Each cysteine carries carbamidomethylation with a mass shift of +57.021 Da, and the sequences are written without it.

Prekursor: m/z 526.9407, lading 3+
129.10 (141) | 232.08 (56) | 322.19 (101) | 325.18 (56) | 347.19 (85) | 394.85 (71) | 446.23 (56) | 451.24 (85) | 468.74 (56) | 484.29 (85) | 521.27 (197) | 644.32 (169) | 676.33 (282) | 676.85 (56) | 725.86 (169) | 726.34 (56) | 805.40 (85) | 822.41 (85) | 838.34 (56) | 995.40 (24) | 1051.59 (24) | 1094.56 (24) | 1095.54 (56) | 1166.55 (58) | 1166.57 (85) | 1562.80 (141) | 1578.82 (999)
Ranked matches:
  KVNAACIENKEFR (high)
Modified residues: only the fixed ones | Calculated monoisotopic mass: 1577.7984 Da | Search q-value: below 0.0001 | Neutral mass: 1577.800 Da
Fragment assignments: parent 1578.82 | y11^2 676.33 | parent-NH3^3 521.27 | b6 644.32 | y12^2 725.86 | y2 322.19 | y5^2 347.19 | b5 484.29 | y6-NH3 805.40 | y6 822.41 | y9 1166.57 | internal-AC 232.08 | y8 1095.54

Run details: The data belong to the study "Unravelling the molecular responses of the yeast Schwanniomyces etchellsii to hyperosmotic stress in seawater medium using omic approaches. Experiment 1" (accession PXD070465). Schwanniomyces etchellsii was grown in freshwater-based (YPD) or seawater-based (SW-YPD) medium and sampled at different growth stages. Proteomes were compared to find molecular features behind its halotolerance. Sample conditions: organism: Schwanniomyces etchellsii; strain: CECT 11406; material: yeast cells. The proteins were cleaved with trypsin. MS used: TripleTOF 6600+.